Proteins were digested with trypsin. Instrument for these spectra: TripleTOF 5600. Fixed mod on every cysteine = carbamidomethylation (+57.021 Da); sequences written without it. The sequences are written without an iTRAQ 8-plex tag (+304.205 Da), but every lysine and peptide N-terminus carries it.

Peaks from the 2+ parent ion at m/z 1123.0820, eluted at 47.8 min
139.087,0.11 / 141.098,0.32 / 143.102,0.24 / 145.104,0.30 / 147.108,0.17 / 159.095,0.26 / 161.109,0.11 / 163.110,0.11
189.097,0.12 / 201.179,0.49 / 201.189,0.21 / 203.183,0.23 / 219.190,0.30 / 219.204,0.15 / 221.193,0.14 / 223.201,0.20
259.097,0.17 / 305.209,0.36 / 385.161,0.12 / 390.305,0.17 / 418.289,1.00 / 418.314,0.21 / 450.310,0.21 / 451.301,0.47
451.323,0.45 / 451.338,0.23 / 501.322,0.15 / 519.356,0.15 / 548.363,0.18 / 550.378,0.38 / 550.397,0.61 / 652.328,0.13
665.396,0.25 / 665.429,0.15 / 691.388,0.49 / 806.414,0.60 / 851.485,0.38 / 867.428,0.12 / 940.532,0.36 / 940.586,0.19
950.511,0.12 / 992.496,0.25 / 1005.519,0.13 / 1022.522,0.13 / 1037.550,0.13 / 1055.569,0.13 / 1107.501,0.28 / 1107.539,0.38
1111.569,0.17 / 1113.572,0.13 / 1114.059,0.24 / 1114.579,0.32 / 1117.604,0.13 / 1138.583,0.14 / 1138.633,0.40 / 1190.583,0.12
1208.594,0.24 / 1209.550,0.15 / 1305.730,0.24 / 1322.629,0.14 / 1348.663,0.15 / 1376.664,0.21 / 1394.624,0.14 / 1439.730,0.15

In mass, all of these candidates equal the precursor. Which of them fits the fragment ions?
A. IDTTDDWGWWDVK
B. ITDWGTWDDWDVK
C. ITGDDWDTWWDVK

C, that is, ITGDDWDTWWDVK. The number of matched b and y ions is 5 for A, 4 for B and 11 for C.

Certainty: secure
Peaks accounted for:
  305.21 whole tag
  390.31 a1
  418.29 b1
  451.32 y1
  548.36 a3
  550.38 y2
  691.39 b4
  806.41 b5
  851.49 y4
  992.50 b6
  1107.54 b7
  1114.06 prec-H2O++
  1114.58 prec-NH3++
  1138.63 y6
  1190.58 b8-H2O
  1208.59 b8
  1376.66 b9-H2O
  1439.73 y8